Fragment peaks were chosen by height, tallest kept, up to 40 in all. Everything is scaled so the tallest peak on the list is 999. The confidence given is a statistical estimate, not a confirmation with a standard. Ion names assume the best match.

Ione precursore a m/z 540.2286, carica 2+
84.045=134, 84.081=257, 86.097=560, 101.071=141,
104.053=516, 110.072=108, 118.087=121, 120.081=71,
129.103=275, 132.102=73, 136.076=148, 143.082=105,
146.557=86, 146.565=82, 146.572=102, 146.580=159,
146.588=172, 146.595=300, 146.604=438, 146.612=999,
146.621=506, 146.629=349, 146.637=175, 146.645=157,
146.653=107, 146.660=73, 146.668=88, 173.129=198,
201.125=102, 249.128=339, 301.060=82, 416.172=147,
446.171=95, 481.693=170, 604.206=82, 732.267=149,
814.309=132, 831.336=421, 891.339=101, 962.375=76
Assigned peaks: y1 +V = 118.09; y2 +M = 249.13; b5 = 604.21; b6 +Q = 732.27; b7 +V = 831.34; b8 +M = 962.38; b7-NH3 = 814.31; imm. Q-NH3 = 84.05; imm. Q = 101.07; imm. M = 104.05
Match: MQDDNQVMV
Est. probability: 99%
Competing matches: none found
Modifications: none
Monoisotopic mass: 1078.4423 Da
Precursor error: +0.3 ppm
Explained intensity: 25%
Backbone bonds with an ion: 4 of 8
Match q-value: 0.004
Residues whose order the peaks leave open: M1-N5

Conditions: Organism(s): Homo sapiens. Experimental condition: run type: fraction series; strain: SK-N-MC expressing HLA-A*02:01; material: cells; health: Ewing sarcoma; treatment: interferon gamma; dose: 100 IU/mL; time: 24 h; extract: HLA class I peptides (bb7.2 immunoprecipitation); fraction: 3. The peptides were measured without protease digestion. Fragmentation was carried out by HCD, with Orbitrap Fusion as the instrument.